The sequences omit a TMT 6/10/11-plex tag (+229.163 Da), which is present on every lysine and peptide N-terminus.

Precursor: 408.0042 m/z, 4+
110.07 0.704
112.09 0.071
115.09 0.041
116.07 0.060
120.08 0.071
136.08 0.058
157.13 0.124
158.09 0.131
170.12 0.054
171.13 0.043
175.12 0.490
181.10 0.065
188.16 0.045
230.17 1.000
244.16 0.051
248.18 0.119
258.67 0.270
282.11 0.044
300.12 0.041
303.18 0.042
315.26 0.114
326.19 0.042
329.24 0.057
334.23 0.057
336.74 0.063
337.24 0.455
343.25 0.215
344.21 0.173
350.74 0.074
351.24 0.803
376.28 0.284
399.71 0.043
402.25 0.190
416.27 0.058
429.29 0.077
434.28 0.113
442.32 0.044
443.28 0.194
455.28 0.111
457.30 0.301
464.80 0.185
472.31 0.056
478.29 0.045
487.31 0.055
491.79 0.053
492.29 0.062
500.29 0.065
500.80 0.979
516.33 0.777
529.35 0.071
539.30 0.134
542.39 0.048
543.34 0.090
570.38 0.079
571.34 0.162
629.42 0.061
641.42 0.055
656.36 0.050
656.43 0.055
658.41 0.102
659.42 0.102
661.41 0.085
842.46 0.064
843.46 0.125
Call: NKPSDLGT(-h2o)K
Confidence: fairly confident
Close rivals: n/a
Formula: C64[13C]12H128N15[15N]3O20
Calculated monoisotopic mass: 1627.9866 Da
Error: +0.7 ppm
Backbone bonds with an ion: 6 of 8
Protein match: Stress-induced-phosphoprotein 1 (STIP1, P31948)
Position in protein: 161-169
Taxon: Homo sapiens
Measured neutral mass: 1627.988 Da
Stretches of unproven order: P3-S4, G7-T8
Ion assignments:
230.17  tag ion
500.80  b5(2+)
351.24  b2(2+)
516.33  y3
376.28  y1
258.67  y3(2+)
443.28  b4(2+)
344.21  b1
434.28  b4-H2O(2+)
492.29  b5-H2O(2+) isotope
629.42  y4
491.79  b5-H2O(2+)
282.11  int. PSD-H2O
300.12  int. PSD

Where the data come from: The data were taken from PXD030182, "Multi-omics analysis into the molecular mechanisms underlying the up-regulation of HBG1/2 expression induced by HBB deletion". The sample is from Homo sapiens. Digestion was done with trypsin. The fragmentation method was HCD, and the measurements were made on LTQ Orbitrap.